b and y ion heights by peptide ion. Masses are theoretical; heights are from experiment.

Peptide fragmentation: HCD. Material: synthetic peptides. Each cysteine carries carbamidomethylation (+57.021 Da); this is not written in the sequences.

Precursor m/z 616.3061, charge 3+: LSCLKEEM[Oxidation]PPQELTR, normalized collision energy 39
m=175.12 h=18 y1+ | m=201.12 h=20 b2+ | m=276.17 h=8 y2+ | m=361.15 h=14 b3+
m=372.21 h=16 y6++ | m=389.25 h=17 y3+ | m=420.73 h=26 y7++ | m=430.71 h=1 b7++
m=474.24 h=3 b4+ | m=518.29 h=19 y4+ | m=601.28 h=1 b10++ | m=602.33 h=1 b5+
m=646.35 h=23 y5+ | m=687.34 h=3 y11++ | m=731.38 h=5 b6+ | m=743.40 h=75 y6+
m=823.90 h=1 y13++ | m=840.46 h=100 y7+ | m=860.42 h=7 b7+ | m=867.41 h=1 y14++
m=987.49 h=4 y8+ | m=1007.45 h=3 b8+ | m=1116.54 h=4 y9+ | m=1245.58 h=5 y10+

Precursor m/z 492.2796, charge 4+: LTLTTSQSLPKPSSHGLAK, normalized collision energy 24
m=147.11 h=4 y1+ | m=215.14 h=88 b2+ | m=218.15 h=1 y2+ | m=341.20 h=2 y10+++
m=388.26 h=3 y4+ | m=398.72 h=6 y8++ | m=429.27 h=2 b4+ | m=450.59 h=3 y13+++
m=462.77 h=2 y9++ | m=479.60 h=8 y14+++ | m=511.29 h=25 y10++ | m=513.28 h=25 y15+++
m=526.95 h=3 b15+++ | m=530.32 h=1 b5+ | m=546.97 h=30 y16+++ | m=567.84 h=6 y11++
m=584.66 h=34 y17+++ | m=607.34 h=1 b18+++ | m=611.35 h=27 y12++ | m=612.35 h=22 y6+
m=618.34 h=4 y18+++ | m=675.38 h=18 y13++ | m=699.38 h=1 y7+ | m=718.90 h=59 y14++
m=745.41 h=6 b7+ | m=769.42 h=100 y15++ | m=796.43 h=16 y8+ | m=819.94 h=85 y16++
m=876.49 h=1 y17++ | m=1021.58 h=8 y10+

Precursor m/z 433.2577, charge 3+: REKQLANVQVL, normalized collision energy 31
m=132.10 h=100 y1+ | m=231.17 h=19 y2+ | m=286.15 h=14 b2+ | m=328.20 h=7 b5++
m=363.72 h=12 b6++ | m=420.74 h=44 b7++ | m=470.27 h=48 b8++ | m=534.30 h=27 b9++
m=542.30 h=19 b4+ | m=655.39 h=19 b5+ | m=726.43 h=24 b6+ | m=840.47 h=27 b7+
m=939.54 h=22 b8+ | m=1067.60 h=14 b9+

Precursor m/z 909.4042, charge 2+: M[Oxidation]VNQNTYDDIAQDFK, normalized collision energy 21
m=147.11 h=21 y1+ | m=247.11 h=69 b2+ | m=294.18 h=46 y2+ | m=361.15 h=36 b3+
m=409.21 h=62 y3+ | m=489.21 h=53 b4+ | m=537.27 h=48 y4+ | m=603.26 h=39 b5+
m=608.30 h=100 y5+ | m=704.30 h=30 b6+ | m=721.39 h=21 y6+ | m=729.33 h=5 y12++
m=786.35 h=81 y13++ | m=835.89 h=4 y14++ | m=836.41 h=31 y7+ | m=867.37 h=16 b7+
m=951.44 h=55 y8+ | m=982.39 h=14 b8+ | m=1097.42 h=16 b9+ | m=1114.51 h=65 y9+
m=1210.50 h=30 b10+ | m=1215.55 h=60 y10+ | m=1281.54 h=17 b11+ | m=1329.60 h=68 y11+
m=1409.60 h=19 b12+ | m=1457.65 h=30 y12+ | m=1524.63 h=17 b13+ | m=1571.70 h=59 y13+
m=1671.70 h=4 b14+

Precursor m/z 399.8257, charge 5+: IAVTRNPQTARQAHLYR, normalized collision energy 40
m=175.12 h=100 y1+ | m=185.13 h=4 b2+ | m=271.18 h=2 b5++ | m=294.67 h=3 y4++
m=338.18 h=14 y2+ | m=394.21 h=2 y6++ | m=451.27 h=16 y3+ | m=472.26 h=3 y7++
m=507.78 h=4 y8++ | m=558.31 h=13 y9++ | m=571.31 h=14 y14+++ | m=588.33 h=9 y4+
m=604.33 h=5 y15+++ | m=622.34 h=7 y10++ | m=659.36 h=5 y5+ | m=670.86 h=8 y11++
m=727.88 h=4 y12++ | m=787.42 h=5 y6+